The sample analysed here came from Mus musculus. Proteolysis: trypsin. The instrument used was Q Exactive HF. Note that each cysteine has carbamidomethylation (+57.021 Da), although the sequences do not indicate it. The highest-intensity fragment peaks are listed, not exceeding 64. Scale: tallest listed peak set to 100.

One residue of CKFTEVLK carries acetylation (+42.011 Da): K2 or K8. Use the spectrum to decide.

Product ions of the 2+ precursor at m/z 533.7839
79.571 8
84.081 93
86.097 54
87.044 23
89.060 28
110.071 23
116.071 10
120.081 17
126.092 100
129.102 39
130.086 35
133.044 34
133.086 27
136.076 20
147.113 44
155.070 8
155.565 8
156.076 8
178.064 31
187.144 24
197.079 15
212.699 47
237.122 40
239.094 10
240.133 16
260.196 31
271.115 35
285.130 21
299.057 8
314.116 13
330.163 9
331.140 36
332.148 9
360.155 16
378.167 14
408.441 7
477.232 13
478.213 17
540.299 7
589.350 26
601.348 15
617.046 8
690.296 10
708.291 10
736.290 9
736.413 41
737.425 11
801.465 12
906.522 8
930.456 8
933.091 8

On the basis of y1 at 147.113, b2 at 331.140 and y6 at 736.413, the site that fits is K2, not K8. The modification lies on K2, hence CK[+42.0106]FTEVLK.

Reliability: high
Fragment assignments: {"imm K(ac)-NH3": 126.092, "imm K-NH3": 84.081, "imm L/I": 86.097, "y1": 147.113, "y6": 736.413, "y1-H2O": 129.102, "b2": 331.140, "y1-NH3": 130.086, "a1": 133.044, "y2": 260.196, "y5": 589.350, "imm F": 120.081, "b3": 478.213, "internal FTEV": 477.232, "b2-NH3": 314.116, "b5": 708.291, "b5-H2O": 690.296, "internal TEV": 330.163, "y7": 906.522}